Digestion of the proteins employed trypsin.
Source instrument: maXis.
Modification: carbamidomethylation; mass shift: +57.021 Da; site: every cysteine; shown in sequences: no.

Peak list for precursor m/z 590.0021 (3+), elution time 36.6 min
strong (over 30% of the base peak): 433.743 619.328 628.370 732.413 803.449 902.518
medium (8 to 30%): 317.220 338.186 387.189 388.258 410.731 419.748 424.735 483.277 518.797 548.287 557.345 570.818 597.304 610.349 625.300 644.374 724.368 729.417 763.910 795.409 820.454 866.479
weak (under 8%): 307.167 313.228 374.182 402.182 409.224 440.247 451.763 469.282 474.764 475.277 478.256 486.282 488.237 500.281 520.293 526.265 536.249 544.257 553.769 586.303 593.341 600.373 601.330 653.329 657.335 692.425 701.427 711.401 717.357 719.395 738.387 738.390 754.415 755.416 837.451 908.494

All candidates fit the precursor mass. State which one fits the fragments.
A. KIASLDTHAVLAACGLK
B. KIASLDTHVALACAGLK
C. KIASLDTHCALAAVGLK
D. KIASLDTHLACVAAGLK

B, which is KIASLDTHVALACAGLK. Compare the matched b and y ions: 16 for A, 19 for B, 12 for C and 13 for D.

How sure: firm
Peaks accounted for: b3 at 313.228 | y3 at 317.220 | internal-THV at 338.186 | internal-ASLD at 387.189 | y4 at 388.258 | internal-CAGL at 402.182 | internal-THVA at 409.224 | b8-H2O 2+ at 424.735 | b8 2+ at 433.743 | y9 2+ at 451.763 | b9-NH3 2+ at 474.764 | b9 2+ at 483.277 | b10 2+ at 518.797 | y10 2+ at 520.293 | y5 at 548.287 | y11 2+ at 570.818 | a6 at 600.373 | y6 at 619.328 | b6 at 628.370 | a7 at 701.427 | b7 at 729.417 | y7 at 732.413 | y15 2+ at 763.910 | y8 at 803.449 | y16 2+ at 820.454 | b8 at 866.479 | y9 at 902.518